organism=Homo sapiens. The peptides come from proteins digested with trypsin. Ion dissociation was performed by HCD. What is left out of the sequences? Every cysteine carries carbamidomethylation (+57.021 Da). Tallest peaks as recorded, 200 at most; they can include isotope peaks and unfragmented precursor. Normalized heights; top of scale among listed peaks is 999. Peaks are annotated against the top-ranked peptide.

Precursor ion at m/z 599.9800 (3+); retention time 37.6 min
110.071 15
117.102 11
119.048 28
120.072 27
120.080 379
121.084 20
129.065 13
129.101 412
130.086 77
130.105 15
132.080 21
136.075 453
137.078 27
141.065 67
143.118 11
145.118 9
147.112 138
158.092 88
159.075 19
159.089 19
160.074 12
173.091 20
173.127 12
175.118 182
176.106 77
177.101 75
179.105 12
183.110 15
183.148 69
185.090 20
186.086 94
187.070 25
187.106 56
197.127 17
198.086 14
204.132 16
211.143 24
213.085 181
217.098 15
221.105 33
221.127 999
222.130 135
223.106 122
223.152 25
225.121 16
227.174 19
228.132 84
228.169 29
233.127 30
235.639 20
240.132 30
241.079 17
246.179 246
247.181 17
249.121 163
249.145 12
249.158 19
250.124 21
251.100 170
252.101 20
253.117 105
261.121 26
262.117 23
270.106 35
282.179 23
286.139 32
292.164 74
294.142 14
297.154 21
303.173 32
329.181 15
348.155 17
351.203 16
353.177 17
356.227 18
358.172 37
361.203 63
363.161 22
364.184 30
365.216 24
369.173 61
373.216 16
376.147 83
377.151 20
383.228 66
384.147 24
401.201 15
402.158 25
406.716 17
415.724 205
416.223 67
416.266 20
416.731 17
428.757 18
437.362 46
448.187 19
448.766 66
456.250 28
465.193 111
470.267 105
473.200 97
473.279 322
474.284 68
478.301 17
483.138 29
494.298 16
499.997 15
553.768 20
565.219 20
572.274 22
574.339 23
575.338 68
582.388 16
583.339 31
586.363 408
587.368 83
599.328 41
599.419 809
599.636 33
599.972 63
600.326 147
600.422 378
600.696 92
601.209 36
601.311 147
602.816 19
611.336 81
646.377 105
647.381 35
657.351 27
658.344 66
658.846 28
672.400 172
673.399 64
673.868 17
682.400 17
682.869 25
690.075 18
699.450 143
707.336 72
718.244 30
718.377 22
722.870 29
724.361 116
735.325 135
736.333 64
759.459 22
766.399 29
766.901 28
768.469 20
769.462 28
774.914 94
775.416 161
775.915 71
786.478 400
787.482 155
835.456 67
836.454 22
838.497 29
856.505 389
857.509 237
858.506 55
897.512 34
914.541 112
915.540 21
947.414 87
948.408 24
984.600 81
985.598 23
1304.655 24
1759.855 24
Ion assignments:
  147.112 y1 +K
  246.179 y2 +V
  361.203 y3 +D
  575.338 y5 +TI
  646.377 y6 +A
  759.459 y7 +I
  856.505 y8 +P
  428.757 y8++
  984.600 y9 +K
  574.339 y10++ +Y
  774.914 y14++
  249.121 b2 +TF
  363.161 b3 +N
  129.101 y1-H2O
  130.086 y1-NH3
  228.169 y2-H2O
  838.497 y8-H2O
  673.868 y12-NH3++
  766.399 y14-NH3++
  221.127 a2
  282.179 PIA internal
  383.228 PIAT internal
  401.201 ATID internal
  402.158 NATD internal
  611.336 PIATID internal
  120.080 imm(F)
  136.075 imm(Y)
  121.084 imm(F) isotope
  130.105 y1-H2O isotope
  137.078 imm(Y) isotope
  222.130 a2 isotope
  247.181 y2 isotope
  250.124 b2 isotope
  647.381 y6 isotope
  766.901 y14-NH3++ isotope
  775.416 y14++ isotope
  775.915 y14++ 2nd isotope
  857.509 y8 isotope
  858.506 y8 2nd isotope
  985.598 y9 isotope
Interpretation: TFNATDYKPIATIDVK picked at isotope +1 90%
Modifications: none
Formula: C82H129N19O26
Protein: DDB1- and CUL4-associated factor 1 (DCAF1, Q9Y4B6)
Location: 1336-1351
Species: Homo sapiens
Order not fixed by the main ion series: T1-F2, A4-D6, T12-I13